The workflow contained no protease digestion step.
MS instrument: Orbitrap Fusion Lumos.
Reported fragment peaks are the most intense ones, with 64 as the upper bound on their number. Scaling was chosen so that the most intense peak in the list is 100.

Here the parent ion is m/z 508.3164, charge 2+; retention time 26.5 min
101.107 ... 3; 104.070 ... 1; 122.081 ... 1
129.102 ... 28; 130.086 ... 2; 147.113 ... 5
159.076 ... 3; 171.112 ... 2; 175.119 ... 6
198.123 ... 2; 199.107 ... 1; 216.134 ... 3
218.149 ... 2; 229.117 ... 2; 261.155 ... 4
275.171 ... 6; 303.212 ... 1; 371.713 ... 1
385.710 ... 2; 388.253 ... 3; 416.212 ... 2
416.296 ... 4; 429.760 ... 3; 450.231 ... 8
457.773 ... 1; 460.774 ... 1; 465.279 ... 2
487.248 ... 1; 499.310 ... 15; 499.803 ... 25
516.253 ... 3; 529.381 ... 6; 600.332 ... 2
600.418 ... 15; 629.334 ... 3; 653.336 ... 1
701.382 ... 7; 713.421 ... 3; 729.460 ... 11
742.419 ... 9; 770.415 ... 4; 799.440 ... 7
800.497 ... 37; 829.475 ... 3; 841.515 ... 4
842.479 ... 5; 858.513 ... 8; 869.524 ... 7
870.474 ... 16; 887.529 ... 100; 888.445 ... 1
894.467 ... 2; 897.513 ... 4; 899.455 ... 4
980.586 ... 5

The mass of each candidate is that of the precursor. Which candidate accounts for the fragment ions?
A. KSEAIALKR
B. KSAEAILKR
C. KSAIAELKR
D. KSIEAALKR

Choice B, KSAEAILKR. Matched ions (b and y): 11 for A, 14 for B, 10 for C and 9 for D.

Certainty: 0.99
Ions assigned: 175.119 (y1+ +R); 303.212 (y2+ +K); 416.296 (y3+ +L); 529.381 (y4+ +I); 600.418 (y5+ +A); 729.460 (y6+ +E); 800.497 (y7+ +A); 887.529 (y8+ +S); 216.134 (b2+ +KS); 416.212 (b4+ +AE); 487.248 (b5+ +A); 600.332 (b6+ +I); 713.421 (b7+ +L); 841.515 (b8+ +K); 869.524 (y8-H2O+); 198.123 (b2-H2O+); 199.107 (b2-NH3+); 101.107 (a1+); 499.310 (parent-H2O++); 499.803 (parent-NH3++)
Further peaks fit a co-eluting peptide: SASNRIIGAK, 2+, precursor 508.80. Ions: 147.113 (y1+); 159.076 (b2+); 218.149 (y2+); 275.171 (y3+); 388.253 (y4+); 516.253 (b5+); 629.334 (b6+); 742.419 (b7+); 799.440 (b8+); 858.513 (y8+); 870.474 (b9+)